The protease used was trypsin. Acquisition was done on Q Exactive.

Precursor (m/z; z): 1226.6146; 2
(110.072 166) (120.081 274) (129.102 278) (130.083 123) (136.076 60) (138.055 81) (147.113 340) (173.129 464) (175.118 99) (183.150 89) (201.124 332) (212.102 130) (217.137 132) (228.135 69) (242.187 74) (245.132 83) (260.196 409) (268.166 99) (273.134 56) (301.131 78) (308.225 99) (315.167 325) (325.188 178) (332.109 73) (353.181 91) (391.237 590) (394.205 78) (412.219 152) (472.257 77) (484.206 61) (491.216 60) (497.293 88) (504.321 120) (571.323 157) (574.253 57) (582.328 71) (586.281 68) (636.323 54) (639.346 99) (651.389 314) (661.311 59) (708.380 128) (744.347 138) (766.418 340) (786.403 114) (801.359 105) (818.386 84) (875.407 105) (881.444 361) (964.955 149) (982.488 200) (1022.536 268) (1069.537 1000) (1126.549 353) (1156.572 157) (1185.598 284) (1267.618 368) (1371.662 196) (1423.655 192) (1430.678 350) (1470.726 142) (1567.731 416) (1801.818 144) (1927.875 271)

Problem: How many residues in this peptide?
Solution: The peptide has 22 residues.

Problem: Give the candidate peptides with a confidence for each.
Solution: SINPLGGFVHYGEVTN[+0.9840]DFIMLK, probability 0.99

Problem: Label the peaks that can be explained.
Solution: immonium H at 110.07 | immonium F at 120.08 | y1-H2O at 129.10 | immonium Y at 136.08 | y1 at 147.11 | a2 at 173.13 | b2 at 201.12 | int NP at 212.10 | int IM-CO at 217.14 | int IN at 228.14 | y2-H2O at 242.19 | int IM at 245.13 | y2 at 260.20 | int PLG at 268.17 | int HY-CO at 273.13 | int HY at 301.13 | b3 at 315.17 | int INP at 325.19 | int TN[+0.9840]D at 332.11 | y3 at 391.24 | b4-H2O at 394.21 | b4 at 412.22 | int PLGGF at 472.26 | int N[+0.9840]DFI at 491.22 | y4 at 504.32 | int PLGGFV at 571.32 | b6 at 582.33 | b7 at 639.35 | y5 at 651.39 | y6 at 766.42 | b8 at 786.40 | y7 at 881.44 | y8 at 982.49 | b10 at 1022.54 | y19²⁺ at 1069.54 | y20²⁺ at 1126.55 | b11 at 1185.60 | y11 at 1267.62 | b13 at 1371.66 | y12 at 1430.68 | b14 at 1470.73 | y13 at 1567.73 | b17 at 1801.82

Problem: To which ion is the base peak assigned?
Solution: mz=1069.537; ion=y19²⁺; description=the last 19 residues (PLGGFVHYGEVTNDFIMLK), charge 2+

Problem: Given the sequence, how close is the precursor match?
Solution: The calculated m/z equals 1226.6145; accordingly, the error equals +0.1 ppm.

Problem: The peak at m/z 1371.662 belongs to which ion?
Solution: The m/z 1371.662 peak is b13, meaning the first 13 residues (SINPLGGFVHYGE), charge 1+.

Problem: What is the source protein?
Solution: Large ribosomal subunit protein uL3 (RCJMB04_14e22, Q5ZJZ2), residues 313 to 334; number of other genes with the same peptide: 1.